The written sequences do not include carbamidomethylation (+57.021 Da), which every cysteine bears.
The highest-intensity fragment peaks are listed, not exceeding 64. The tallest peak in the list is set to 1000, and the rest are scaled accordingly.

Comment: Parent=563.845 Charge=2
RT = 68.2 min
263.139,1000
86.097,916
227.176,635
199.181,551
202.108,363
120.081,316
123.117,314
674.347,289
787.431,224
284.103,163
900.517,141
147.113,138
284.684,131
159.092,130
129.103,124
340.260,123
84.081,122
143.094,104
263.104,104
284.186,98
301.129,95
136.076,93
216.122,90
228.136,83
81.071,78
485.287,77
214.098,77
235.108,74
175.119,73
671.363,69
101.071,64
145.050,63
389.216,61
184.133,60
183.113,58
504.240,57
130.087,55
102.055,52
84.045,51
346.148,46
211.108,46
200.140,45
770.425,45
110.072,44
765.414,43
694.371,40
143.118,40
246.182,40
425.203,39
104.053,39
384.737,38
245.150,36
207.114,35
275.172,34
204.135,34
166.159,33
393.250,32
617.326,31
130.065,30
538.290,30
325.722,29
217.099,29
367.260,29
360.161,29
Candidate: ILILGLDNAGK (confidence 0.90)
Molecular formula: C51H91N13O15
Bonds covered: 9 of 10
Observed mass: 1125.675 Da
Order taken from the database: none
Peak annotations:
mz,ion
84.081,immonium K-NH3
86.097,immonium L/I
129.103,y1-H2O
130.087,y1-NH3
147.113,y1
199.181,a2
204.135,y2
227.176,b2
275.172,y3
340.260,b3
389.216,y4
504.240,y5
617.326,y6
674.347,y7
787.431,y8
900.517,y9

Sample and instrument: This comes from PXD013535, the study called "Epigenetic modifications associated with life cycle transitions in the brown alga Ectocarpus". The material is from Ectocarpus siliculosus. Sample details: strain: Ec32; material: histones from isolated nuclei; extract: acid-extracted histones, SDS-PAGE gel band, protease digest. The digest was prepared with trypsin. Recorded with HCD fragmentation (instrument: Q Exactive HF-X).